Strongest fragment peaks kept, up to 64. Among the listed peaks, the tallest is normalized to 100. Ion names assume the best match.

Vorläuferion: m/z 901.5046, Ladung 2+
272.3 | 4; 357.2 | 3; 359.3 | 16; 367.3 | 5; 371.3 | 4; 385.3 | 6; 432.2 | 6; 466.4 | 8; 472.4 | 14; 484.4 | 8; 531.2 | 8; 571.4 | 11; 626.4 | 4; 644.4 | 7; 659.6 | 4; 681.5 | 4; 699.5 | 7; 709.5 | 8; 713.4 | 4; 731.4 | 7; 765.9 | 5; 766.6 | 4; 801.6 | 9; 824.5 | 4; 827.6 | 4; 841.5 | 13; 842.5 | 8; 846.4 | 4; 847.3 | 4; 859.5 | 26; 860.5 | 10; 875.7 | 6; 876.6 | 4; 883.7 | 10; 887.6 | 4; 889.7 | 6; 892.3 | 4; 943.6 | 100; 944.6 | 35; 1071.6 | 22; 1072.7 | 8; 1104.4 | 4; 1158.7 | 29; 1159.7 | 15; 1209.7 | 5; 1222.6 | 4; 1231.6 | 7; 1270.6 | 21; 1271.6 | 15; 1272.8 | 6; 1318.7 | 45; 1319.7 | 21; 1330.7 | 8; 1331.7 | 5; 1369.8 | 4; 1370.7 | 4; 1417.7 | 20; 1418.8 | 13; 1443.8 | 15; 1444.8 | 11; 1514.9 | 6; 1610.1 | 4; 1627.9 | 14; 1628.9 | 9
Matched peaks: y3 = 359.3 | y4 = 472.4 | y5 = 571.4 | y6 = 699.5 | y8 = 943.6 | y9 = 1071.6 | y10 = 1158.7 | y11 = 1318.7 | y12 = 1417.7 | y12 2+ = 709.5 | y13 2+ = 765.9 | y14 2+ = 801.6 | b3 = 272.3 | b4 = 385.3 | b5 = 484.4 | b6 = 644.4 | b7 = 731.4 | b8 = 859.5 | b11 = 1231.6 | b12 = 1330.7 | b13 = 1443.8 | b14 = 1514.9 | b15 = 1627.9 | y6-H2O = 681.5 | b4-H2O = 367.3 | b5-H2O = 466.4 | b6-H2O = 626.4 | b7-H2O = 713.4 | b8-H2O = 841.5 | b15-H2O = 1610.1 | a4 = 357.2 | b8-H2O isotope = 842.5 | b8 isotope = 860.5 | y8 isotope = 944.6 | y9 isotope = 1072.7 | y10 isotope = 1159.7 | y11 isotope = 1319.7 | b12 isotope = 1331.7 | y12 isotope = 1418.8 | b13 isotope = 1444.8 | b15 isotope = 1628.9
Possible identities:
  SLAIVC[+57.0215]SQPFQVIAIR (0.99)
Calculated mass: 1800.9920 Da | Mass error: +1.5 ppm | Explained intensity: 81% | Bonds covered: 13 of 15 | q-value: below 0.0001

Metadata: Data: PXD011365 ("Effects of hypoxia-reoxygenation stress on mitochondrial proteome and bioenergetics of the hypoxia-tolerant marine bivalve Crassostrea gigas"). The biological source of the sample is Magallana gigas. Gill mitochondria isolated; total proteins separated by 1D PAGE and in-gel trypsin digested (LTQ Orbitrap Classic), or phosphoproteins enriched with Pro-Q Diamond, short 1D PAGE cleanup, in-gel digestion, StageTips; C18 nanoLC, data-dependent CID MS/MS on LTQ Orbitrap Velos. Proteolysis was carried out with trypsin. Fragment masses are of low resolution, good to about 0.5 m/z.